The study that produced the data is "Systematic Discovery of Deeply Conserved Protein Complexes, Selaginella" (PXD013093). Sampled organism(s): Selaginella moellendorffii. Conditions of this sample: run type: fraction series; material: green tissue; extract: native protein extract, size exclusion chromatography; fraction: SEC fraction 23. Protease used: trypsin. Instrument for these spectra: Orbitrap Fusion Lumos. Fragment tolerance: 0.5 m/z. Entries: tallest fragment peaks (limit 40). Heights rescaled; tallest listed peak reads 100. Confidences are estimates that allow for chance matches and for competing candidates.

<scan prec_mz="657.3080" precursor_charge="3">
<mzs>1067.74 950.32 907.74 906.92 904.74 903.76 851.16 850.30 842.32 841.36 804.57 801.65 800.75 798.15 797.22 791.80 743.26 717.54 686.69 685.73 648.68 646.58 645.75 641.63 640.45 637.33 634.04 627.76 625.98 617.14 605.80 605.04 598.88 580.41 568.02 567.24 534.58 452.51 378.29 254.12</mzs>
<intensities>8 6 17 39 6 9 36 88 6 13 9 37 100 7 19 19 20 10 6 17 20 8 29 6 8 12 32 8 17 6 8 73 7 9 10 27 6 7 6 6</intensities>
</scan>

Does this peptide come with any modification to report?
No reportable modification.

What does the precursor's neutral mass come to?
Multiplying (m/z − 1.00728) by 3 gives a neutral mass of 1968.902 Da.

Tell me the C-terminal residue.
The residue is lysine (K).

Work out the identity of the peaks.
y4 at 378.29, y9(2+) at 452.51, b10(2+) at 534.58, y6 at 580.41, y17(3+) at 605.04, y12(2+) at 617.14, b12(2+) at 627.76, y18(3+) at 634.04, y13(2+) at 685.73, y7 at 717.54, y14(2+) at 743.26, y15-H2O(2+) at 791.80, b15(2+) at 797.22, y15(2+) at 800.75, y8 at 804.57, y16(2+) at 850.30, y9 or b18-H2O(2+) at 903.76, y17(2+) at 906.92, y18(2+) at 950.32, b10 at 1067.74

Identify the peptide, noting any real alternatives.
ASLVDDHTVEVSHSDGSSK
Reliability: 99%
Competing matches: nothing close